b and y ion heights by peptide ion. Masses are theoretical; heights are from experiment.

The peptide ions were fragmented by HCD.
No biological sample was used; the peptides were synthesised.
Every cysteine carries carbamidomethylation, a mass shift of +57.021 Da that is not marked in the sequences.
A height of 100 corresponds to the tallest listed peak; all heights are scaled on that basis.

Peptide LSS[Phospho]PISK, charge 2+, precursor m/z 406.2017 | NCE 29
147.113	38 [y1]
201.123	28 [b2]
222.644	22 [y4^2+]
234.145	100 [y2]
347.229	8 [y3]
444.282	69 [y4]

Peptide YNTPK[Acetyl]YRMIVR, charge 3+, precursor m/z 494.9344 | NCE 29
175.119	8 [y1]
278.114	18 [b2]
379.161	3 [b3]
419.242	5 [y6^2+]
483.246	15 [b7^2+]
504.295	9 [y7^2+]
552.821	100 [y8^2+]
603.345	76 [y9^2+]
660.366	57 [y10^2+]

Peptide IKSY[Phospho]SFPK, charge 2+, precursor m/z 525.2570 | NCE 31
147.113	6 [y1]
242.186	10 [b2]
244.166	43 [y2]
329.218	1 [b3]
391.234	4 [y3]
468.715	79 [y7^2+]
478.266	3 [y4]
659.280	2 [b5]
721.296	8 [y5]
806.348	14 [b6]
808.328	100 [y6]
936.423	13 [y7]

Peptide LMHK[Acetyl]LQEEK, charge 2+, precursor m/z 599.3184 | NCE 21
147.113	14 [y1]
245.132	4 [b2]
276.155	6 [y2]
382.191	10 [b3]
477.256	100 [y7^2+]
542.776	17 [y8^2+]
552.296	4 [b4]
646.341	13 [y5]
665.380	5 [b5]
793.439	5 [b6]
816.446	17 [y6]
922.482	10 [b7]
953.505	20 [y7]
1051.524	4 [b8]

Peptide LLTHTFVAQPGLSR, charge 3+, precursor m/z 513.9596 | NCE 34
175.119	8 [y1]
227.175	1 [b2]
262.151	5 [y2]
265.158	20 [y5^2+]
375.235	2 [y3]
432.257	20 [y4]
465.282	3 [b4]
529.309	100 [y5]
566.330	5 [b5]
657.368	4 [y6]
713.398	11 [b6]
728.405	4 [y7]
812.466	14 [b7]
883.504	9 [b8]
1011.562	1 [b9]

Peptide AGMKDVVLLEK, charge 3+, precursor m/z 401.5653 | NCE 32
129.066	5 [b2]
147.113	49 [y1]
195.123	1 [y3^2+]
251.665	2 [y4^2+]
260.106	2 [b3]
276.155	56 [y2]
388.201	8 [b4]
389.239	60 [y3]
472.295	3 [y8^2+]
502.324	83 [y4]
503.228	44 [b5]
566.326	2 [y10^2+]
601.392	12 [y5]
602.297	100 [b6]
700.460	2 [y6]
701.365	21 [b7]
814.449	1 [b8]
815.487	11 [y7]
943.582	3 [y8]